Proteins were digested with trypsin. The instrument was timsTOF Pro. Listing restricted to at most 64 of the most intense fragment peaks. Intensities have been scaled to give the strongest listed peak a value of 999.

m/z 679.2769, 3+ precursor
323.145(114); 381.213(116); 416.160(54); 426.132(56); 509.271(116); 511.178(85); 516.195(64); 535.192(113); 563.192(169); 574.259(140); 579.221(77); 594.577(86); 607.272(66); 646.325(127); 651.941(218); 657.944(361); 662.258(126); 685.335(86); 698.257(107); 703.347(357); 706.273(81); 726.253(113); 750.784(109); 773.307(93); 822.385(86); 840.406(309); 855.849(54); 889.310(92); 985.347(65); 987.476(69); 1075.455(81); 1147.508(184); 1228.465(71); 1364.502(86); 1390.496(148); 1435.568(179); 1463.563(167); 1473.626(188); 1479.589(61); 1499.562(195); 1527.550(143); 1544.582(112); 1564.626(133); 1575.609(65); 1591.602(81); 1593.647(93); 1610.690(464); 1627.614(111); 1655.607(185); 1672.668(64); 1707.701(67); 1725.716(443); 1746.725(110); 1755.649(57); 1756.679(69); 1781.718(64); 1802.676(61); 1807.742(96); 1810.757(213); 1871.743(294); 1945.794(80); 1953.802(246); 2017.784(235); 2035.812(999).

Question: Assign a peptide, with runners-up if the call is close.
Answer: {"YM(+15.99)DHYYC(+57.02)FHGHQFSK": "99%"}

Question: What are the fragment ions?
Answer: p = 2035.812; y_12 = 1610.690; y_13 = 1725.716; p-CH4SO+++ = 657.944; y_6 = 703.347; y_7 = 840.406; a_11 = 1499.562; y_11 = 1473.626; b_12 = 1655.607; y_9 = 1147.508; b_4 = 563.192; b_10 = 1390.496; b_11 = 1527.550; y_9++ = 574.259; y_5 = 646.325; b_5-CH4SO = 662.258; y_3 = 381.213; y_4 = 509.271; int GHQ = 323.145; b_5 = 726.253; a_4 = 535.192; a_12 = 1627.614; a_5 = 698.257; y_12-NH3 = 1593.647; b_6 = 889.310; y_6-H2O = 685.335; y_7-H2O = 822.385; b_12-CH4SO = 1591.602; int DHYY = 579.221; y_8 = 987.476; y_13-H2O = 1707.701; b_7-CH4SO = 985.347; b_13 = 1802.676; b_3 = 426.132